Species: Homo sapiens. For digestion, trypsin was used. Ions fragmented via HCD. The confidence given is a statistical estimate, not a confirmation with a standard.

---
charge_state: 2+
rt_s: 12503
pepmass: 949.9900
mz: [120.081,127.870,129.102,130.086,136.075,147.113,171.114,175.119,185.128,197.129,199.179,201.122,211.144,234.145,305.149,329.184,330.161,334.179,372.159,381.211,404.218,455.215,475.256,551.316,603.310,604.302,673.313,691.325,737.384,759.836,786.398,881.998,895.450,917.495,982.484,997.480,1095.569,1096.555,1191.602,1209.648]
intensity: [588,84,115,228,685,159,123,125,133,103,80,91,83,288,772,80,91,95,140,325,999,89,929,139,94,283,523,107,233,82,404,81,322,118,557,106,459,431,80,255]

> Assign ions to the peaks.
147.113 y1 +K, 234.145 y2 +S, 381.211 y3 +F, 551.316 y5 +GL, 737.384 y7 +GE, 895.450 y9 +SA, 982.484 y10 +S, 1095.569 y11 +I, 305.149 b2 +[Acetyl]-VY, 404.218 b3 +V, 475.256 b4 +A, 604.302 b5 +E, 691.325 b6 +S, 917.495 b8 +LI, 129.102 y1-H2O, 130.086 y1-NH3, 673.313 b6-H2O, 786.398 b7-H2O, 171.114 internal VA, 201.122 internal SL, 334.179 internal YVA, 120.081 immonium F, 136.075 immonium Y

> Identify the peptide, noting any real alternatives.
{"[Acetyl]-VYVAESLISSAGEGLFSK": "99%"}

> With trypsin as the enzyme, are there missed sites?
Zero missed sites.

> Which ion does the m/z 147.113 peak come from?
The ion observed at m/z 147.113 is y1. It represents the last residue (K), charge 1+.

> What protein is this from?
Histone-lysine N-methyltransferase SETD7 (SETD7, Q8WTS6), residues 216 to 233.